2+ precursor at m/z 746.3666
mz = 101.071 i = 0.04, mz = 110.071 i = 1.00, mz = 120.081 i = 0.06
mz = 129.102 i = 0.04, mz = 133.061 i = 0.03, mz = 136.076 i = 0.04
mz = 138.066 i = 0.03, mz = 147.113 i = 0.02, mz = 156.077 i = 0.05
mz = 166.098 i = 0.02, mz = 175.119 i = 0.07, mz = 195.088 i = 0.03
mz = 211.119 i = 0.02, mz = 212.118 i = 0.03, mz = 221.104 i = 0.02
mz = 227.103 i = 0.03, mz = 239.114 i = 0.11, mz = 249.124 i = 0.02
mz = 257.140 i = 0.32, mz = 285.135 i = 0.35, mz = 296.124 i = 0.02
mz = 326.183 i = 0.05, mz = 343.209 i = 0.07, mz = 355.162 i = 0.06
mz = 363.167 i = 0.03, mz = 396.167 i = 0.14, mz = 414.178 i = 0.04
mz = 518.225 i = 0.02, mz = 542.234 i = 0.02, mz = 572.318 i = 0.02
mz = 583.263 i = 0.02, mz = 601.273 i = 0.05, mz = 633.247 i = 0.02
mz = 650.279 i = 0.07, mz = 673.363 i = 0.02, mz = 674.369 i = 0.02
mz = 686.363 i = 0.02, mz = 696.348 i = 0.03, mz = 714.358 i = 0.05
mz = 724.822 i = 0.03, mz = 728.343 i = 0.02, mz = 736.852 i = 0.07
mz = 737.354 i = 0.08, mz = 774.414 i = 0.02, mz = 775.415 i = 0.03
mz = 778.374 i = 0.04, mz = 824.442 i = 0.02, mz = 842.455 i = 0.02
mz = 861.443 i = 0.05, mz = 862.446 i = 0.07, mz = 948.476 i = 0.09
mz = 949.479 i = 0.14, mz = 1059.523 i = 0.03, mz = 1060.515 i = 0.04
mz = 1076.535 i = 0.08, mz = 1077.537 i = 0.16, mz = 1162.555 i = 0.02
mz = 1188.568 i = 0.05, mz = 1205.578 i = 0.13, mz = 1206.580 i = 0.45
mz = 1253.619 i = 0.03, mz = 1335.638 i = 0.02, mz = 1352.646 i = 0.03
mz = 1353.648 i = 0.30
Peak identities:
mz,ion
133.061,y1 +N
296.124,y2 +Y
650.279,y5 +PEQ
778.374,y6 +K
1253.619,y10
239.114,b2 +HT
601.273,b5 +SFQ
714.358,b6 +I
842.455,b7 +K
633.247,y5-17
221.104,b2-18
583.263,b5-18
696.348,b6-18
824.442,b7-18
211.119,a2
686.363,a6
737.354,parent-18^2
355.162,internal PEQ
363.167,internal SFQ
518.225,internal PEQY
101.071,Imm-Q
110.071,Imm-H
120.081,Imm-F
136.076,Imm-Y
First choice: HTSFQIKPEQYN (prob. 90%)
Modified residues: none
Formula: C67H98N18O21
Monoisotopic mass: 1490.7154 Da
Precursor mass error: +2.2 ppm
Intensity explained: 37%
Bond coverage: 6 of 11
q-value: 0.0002
Termini: one end was not made by the enzyme

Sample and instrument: Cleaved with trypsin. Frag. method: HCD.